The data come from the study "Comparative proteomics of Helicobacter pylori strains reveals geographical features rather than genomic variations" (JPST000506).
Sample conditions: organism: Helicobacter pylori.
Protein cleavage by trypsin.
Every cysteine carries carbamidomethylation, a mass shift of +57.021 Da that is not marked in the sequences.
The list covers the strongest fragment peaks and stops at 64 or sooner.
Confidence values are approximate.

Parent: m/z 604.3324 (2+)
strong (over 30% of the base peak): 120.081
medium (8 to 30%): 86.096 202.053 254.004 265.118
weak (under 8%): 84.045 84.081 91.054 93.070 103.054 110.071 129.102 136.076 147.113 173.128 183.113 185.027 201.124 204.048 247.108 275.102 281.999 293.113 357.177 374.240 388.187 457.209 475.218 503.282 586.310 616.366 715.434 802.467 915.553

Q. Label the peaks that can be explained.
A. 147.113 is y1 +K, 374.240 is y3 +NI, 503.282 is y4 +E, 616.366 is y5 +L, 715.434 is y6 +V, 802.467 is y7 +S, 915.553 is y8 +L, 293.113 is b2 +EY, 129.102 is y1-H2O, 275.102 is b2-H2O, 388.187 is b3-H2O, 475.218 is b4-H2O, 265.118 is a2, 357.177 is int(LEN), 84.045 is imm(E-H2O), 84.081 is imm(K-NH3), 86.096 is imm(L/I), 136.076 is imm(Y)

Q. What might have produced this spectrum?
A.
1) EYLSVLENIK (confidence 99%)

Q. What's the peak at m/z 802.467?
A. The identity of the m/z 802.467 peak is y7: the last 7 residues (SVLENIK), charge 1+.